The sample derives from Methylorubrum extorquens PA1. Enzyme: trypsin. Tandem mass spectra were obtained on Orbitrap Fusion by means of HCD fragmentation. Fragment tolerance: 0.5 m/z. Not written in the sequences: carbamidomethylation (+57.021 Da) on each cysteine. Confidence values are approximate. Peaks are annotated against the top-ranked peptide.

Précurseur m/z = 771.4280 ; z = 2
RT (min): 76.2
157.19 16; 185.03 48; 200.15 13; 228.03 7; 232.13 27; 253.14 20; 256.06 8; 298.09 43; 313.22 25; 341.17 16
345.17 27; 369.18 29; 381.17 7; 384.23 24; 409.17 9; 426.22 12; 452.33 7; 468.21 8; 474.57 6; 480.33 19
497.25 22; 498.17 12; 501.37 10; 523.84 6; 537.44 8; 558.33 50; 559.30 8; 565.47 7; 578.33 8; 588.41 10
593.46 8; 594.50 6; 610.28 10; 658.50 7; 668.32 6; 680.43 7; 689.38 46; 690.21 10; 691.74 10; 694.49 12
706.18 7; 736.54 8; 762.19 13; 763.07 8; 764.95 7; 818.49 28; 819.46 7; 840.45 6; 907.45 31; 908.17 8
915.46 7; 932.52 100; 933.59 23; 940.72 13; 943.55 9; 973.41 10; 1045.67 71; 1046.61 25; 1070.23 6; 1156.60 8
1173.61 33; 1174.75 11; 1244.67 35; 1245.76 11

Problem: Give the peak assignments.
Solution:
| m/z | ion |
|---|---|
| 232.13 | y2 +GR |
| 345.17 | y3 +L |
| 501.37 | y5 +GV |
| 558.33 | y6 +G |
| 689.38 | y7 +M |
| 818.49 | y8 +E |
| 932.52 | y9 +N |
| 1045.67 | y10 +I |
| 1173.61 | y11 +Q |
| 1244.67 | y12 +A |
| 185.03 | b2 +LA |
| 298.09 | b3 +I |
| 369.18 | b4 +A |
| 497.25 | b5 +Q |
| 610.28 | b6 +I |
| 426.22 | y4-H2O |
| 915.46 | y9-NH3 |
| 1156.60 | y11-NH3 |
| 578.33 | y11-H2O 2+ |
| 480.33 | b5-NH3 |
| 593.46 | b6-NH3 |
| 341.17 | a4 |
| 157.19 | a2 or y1-H2O |
| 559.30 | y6 isotope |
| 690.21 | y7 isotope |
| 819.46 | y8 isotope |
| 933.59 | y9 isotope |
| 1046.61 | y10 isotope |
| 1174.75 | y11 isotope |
| 1245.76 | y12 isotope |

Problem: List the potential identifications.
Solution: LAIAQINEMGGVLGR [99%]

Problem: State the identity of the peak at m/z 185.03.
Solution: The peak at m/z 185.03 belongs to b2, i.e. the first 2 residues (LA), charge 1+.

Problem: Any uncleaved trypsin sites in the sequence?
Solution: The peptide contains none.

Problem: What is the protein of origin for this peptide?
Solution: Urea ABC transporter substrate-binding protein (urtA, A0AAX3WAG2), residues 79 to 93 (other genes whose proteins hold it: 1).